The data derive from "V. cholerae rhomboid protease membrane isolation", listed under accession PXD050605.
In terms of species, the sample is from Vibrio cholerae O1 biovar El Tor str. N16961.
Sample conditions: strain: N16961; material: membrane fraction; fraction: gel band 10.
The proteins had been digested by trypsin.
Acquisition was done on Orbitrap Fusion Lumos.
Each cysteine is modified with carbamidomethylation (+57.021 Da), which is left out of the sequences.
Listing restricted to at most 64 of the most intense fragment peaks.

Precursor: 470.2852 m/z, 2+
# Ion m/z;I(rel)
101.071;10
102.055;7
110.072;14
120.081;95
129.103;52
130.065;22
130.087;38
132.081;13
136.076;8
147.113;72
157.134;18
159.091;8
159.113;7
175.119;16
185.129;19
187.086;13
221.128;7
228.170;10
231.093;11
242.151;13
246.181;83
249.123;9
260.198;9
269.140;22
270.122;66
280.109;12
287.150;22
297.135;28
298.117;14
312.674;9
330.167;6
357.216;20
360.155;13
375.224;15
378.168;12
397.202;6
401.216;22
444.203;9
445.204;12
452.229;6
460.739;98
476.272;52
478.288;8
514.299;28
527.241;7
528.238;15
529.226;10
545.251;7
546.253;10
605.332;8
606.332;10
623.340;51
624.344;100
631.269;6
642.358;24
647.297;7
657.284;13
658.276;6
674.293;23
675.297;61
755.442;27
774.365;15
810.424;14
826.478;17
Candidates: {"LALQLPER": 0.99}
Chemical formula: C42H74N12O12; Theoretical neutral mass: 938.5549 Da; Precursor mass error: +1.0 ppm; Bond coverage: 6 of 7; Source protein: Aspartate carbamoyltransferase regulatory chain (pyrI, Q9KP65); Organism: Vibrio cholerae; Neutral mass: 938.556 Da; Stretches of unproven order: P6-E7
Interpreted peaks:
101.071	immonium Q
102.055	immonium E
157.134	a(2)
175.119	y(1)
185.129	b(2)
312.674	y(5)-H2O++
401.216	y(3)
514.299	y(4)
624.344	y(5)-H2O
642.358	y(5)
755.442	y(6)
826.478	y(7)